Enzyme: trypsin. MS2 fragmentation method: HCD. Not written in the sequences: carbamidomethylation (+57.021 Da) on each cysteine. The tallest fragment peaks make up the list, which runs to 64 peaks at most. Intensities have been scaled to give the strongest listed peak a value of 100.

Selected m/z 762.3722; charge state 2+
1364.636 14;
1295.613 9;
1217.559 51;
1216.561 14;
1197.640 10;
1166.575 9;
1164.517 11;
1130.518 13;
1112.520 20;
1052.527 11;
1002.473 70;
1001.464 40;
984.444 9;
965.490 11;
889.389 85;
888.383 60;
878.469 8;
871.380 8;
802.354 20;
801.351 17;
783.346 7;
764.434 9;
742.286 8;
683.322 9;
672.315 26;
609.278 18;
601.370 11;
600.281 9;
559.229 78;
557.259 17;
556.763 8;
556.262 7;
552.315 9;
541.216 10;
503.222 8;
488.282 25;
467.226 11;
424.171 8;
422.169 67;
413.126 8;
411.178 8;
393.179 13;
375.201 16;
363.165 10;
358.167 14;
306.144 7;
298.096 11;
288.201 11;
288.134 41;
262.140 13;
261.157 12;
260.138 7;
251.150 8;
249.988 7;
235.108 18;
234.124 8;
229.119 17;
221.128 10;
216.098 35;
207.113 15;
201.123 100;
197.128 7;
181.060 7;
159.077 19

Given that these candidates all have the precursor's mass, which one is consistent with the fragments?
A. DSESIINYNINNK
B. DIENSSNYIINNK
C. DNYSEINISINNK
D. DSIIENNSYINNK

The answer is B, DIENSSNYIINNK.

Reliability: confident
Peak assignments: a2 at 201.12; b2 at 229.12; y2 at 261.16; b3 at 358.17; y3 at 375.20; y4 at 488.28; b5-H2O at 541.22; b5 at 559.23; y5 at 601.37; b7-H2O at 742.29; y6 at 764.43; y7 at 878.47; y8 at 965.49; y9 at 1052.53; y10 at 1166.58; y11 at 1295.61